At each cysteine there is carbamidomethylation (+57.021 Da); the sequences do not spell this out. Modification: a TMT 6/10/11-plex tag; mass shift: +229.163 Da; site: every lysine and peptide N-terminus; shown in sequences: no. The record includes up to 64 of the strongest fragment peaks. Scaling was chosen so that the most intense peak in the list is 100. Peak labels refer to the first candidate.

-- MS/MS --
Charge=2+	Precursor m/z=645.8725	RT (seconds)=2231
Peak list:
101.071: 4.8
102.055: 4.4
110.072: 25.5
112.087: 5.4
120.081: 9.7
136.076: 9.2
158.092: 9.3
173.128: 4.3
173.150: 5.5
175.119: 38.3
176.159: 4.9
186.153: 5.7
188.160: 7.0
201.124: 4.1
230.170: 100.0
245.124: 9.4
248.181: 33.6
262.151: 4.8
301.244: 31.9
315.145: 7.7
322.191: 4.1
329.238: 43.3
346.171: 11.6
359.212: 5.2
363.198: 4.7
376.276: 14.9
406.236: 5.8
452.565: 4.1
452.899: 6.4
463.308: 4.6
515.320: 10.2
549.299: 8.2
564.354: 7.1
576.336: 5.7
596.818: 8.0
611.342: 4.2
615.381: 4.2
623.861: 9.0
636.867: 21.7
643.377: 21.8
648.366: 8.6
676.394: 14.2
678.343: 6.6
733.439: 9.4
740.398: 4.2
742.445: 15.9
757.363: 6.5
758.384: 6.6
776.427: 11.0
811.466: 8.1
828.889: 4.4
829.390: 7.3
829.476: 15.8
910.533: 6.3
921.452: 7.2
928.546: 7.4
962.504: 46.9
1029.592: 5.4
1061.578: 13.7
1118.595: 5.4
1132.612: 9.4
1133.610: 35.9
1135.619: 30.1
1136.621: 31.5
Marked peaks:
175.119: y1 +R
262.151: y2 +S
363.198: y3 +T
549.299: y5 +SV
648.366: y6 +V
776.427: y7 +Q
962.504: y8 +W
329.238: b1 +V
515.320: b2 +W
643.377: b3 +Q
742.445: b4 +V
829.476: b5 +S
928.546: b6 +V
1029.592: b7 +T
158.092: y1-NH3
245.124: y2-NH3
346.171: y3-NH3
811.466: b5-H2O
910.533: b6-H2O
301.244: a1
615.381: a3
636.867: parent-H2O²⁺
173.128: int. VT-CO
201.124: int. VT
315.145: int. WQ
101.071: imm. Q
112.087: imm. R-NH3
230.170: cleaved tag
Best candidate: VWQVSVTSR - 99%
Modifications: only the fixed ones | Monoisotopic mass: 1289.7295 Da | Bonds covered: 8 of 8 | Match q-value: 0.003 | From protein: Small ribosomal subunit protein RACK1 (A0A0N9EIN2) | Location: 309-317 | Observed mass: 1289.730 Da

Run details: The sample analysed here came from Eriocheir sinensis. Cleaved with trypsin. Mass spectrometer: Q Exactive HF. Fragmentation method: HCD.